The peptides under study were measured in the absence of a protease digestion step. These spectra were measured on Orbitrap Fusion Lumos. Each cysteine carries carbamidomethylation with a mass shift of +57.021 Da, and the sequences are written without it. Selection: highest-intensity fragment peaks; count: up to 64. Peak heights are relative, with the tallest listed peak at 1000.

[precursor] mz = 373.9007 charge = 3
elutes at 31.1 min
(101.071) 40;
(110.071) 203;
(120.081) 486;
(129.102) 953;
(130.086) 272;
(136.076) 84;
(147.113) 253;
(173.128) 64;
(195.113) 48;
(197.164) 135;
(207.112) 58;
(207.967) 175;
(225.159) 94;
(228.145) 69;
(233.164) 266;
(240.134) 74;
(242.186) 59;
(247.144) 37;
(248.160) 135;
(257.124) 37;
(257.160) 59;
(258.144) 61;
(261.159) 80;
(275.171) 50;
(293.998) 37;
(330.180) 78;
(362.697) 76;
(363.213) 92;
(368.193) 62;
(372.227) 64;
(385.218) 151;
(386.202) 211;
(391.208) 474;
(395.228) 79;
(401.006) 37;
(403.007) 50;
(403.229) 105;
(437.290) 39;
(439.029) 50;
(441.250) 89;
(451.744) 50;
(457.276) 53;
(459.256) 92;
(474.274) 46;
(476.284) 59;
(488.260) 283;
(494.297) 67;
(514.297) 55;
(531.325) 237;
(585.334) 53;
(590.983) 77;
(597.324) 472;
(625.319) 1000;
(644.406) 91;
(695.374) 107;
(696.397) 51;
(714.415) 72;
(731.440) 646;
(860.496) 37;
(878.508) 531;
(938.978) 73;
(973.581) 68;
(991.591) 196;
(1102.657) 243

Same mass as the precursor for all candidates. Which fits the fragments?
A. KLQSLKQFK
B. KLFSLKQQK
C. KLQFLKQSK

Answer: B

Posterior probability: 0.99
Fragment ions: 101.071 is imm. Q, 120.081 is imm. F, 129.102 is y1-H2O, 130.086 is y1-NH3, 147.113 is y1, 225.159 is b2-NH3, 242.186 is b2, 257.160 is y2-H2O, 258.144 is y2-NH3, 275.171 is y2, 372.227 is b3-NH3, 385.218 is y3-H2O, 386.202 is y3-NH3, 403.229 is y3, 457.276 is int(SLKQ), 459.256 is b4-NH3, 476.284 is b4, 514.297 is y4-NH3, 531.325 is y4, 644.406 is y5, 714.415 is y6-NH3, 731.440 is y6, 860.496 is y7-H2O, 878.508 is y7, 973.581 is b8, 991.591 is y8
Probable second peptide in the scan: RAYPHVFTK (3+, m/z 373.54): 228.145 is b2, 248.160 is y2, 391.208 is b3, 395.228 is y3, 488.260 is b4, 494.297 is y4, 625.319 is b5